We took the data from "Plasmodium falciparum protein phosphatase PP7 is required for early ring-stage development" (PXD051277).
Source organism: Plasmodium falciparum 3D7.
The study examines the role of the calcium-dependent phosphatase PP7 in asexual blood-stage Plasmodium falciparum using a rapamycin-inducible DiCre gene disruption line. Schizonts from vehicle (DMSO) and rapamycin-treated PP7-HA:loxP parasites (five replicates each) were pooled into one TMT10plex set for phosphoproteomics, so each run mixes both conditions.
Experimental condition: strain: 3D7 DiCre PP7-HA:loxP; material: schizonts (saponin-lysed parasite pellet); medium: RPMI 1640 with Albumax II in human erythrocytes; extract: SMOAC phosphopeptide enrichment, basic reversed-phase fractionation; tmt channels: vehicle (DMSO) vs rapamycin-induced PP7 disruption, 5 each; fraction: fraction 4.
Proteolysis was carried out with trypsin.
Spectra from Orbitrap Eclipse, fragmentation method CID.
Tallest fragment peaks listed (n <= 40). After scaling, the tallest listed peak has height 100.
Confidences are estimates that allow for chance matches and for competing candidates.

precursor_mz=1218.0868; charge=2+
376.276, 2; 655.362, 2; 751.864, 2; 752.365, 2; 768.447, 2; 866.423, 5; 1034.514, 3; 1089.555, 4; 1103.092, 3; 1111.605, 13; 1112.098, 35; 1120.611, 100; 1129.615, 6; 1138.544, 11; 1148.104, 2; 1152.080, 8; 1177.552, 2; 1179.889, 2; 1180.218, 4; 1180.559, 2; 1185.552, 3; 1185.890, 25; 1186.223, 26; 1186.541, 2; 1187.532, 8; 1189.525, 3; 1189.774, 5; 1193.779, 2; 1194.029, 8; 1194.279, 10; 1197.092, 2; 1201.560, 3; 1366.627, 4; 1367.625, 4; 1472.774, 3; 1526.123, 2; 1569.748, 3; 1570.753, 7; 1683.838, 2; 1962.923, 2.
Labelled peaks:
ion	m/z
b5	866.423
y9-NH3 iso1	1367.625
y9-NH3	1366.627
y11	1569.748
b7-H2O	1034.514
b8	1180.559
b5-H3PO4	768.447
y1	376.276
b4-H3PO4	655.362
Putative IDs:
* (tmt)-S(ph)INEISVQQNNNS(ph)IEK(tmt)	85%
* (tmt)-S(ph)INEIS(ph)VQQNNNSIEK(tmt)	5%
These differ only in where the modification sits.
Modifications: a TMT 6/10/11-plex tag on the N-terminus, phosphorylation on S1, phosphorylation on S13 and a TMT 6/10/11-plex tag on K16 | Elemental formula: C90[13C]8H167N25[15N]2O40P2 | Precursor error: +1.7 ppm | Source protein: Protein transport protein Sec24B, putative (PF3D7_0405100, C0H489) | Protein positions: 288-303 | Protein's organism: Plasmodium falciparum | Measured neutral mass: 2434.159 Da | Order taken from the database: S1-I5, S6-Q8, Q9-E15